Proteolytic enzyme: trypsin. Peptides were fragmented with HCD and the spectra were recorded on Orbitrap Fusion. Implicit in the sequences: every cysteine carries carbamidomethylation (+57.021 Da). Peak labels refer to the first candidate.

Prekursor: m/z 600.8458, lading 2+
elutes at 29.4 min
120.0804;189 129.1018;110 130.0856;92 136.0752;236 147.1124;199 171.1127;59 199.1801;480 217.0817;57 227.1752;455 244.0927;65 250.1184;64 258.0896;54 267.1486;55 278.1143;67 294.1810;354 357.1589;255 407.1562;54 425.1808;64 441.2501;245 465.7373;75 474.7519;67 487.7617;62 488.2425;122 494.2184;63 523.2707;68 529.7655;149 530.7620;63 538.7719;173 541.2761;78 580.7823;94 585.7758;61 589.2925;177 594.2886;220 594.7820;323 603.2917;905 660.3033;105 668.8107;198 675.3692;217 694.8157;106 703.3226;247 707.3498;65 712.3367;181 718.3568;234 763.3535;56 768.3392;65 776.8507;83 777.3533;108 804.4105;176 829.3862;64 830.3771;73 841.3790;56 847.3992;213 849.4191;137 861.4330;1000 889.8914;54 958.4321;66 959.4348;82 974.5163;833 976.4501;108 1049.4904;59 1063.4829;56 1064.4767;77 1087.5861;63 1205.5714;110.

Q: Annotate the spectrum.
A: 147.1124 [y1], 675.3692 [y7], 804.4105 [y8], 861.4330 [y9], 974.5163 [y10], 487.7617 [y10++], 227.1752 [b2], 129.1018 [y1-H2O], 130.0856 [y1-NH3], 199.1801 [a2], 244.0927 [internal GEG]

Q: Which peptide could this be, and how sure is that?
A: LLIGEGSAELAK, confident, 99%
Another precursor seems to contribute: CPVHERPVTEMSEENYFFK, charge 4, m/z 600.53; its peaks: 258.0896 [b2], 294.1810 [y2], 357.1589 [b3], 441.2501 [y3], 494.2184 [b4], 718.3568 [y5], 847.3992 [y6], 1205.5714 [b10]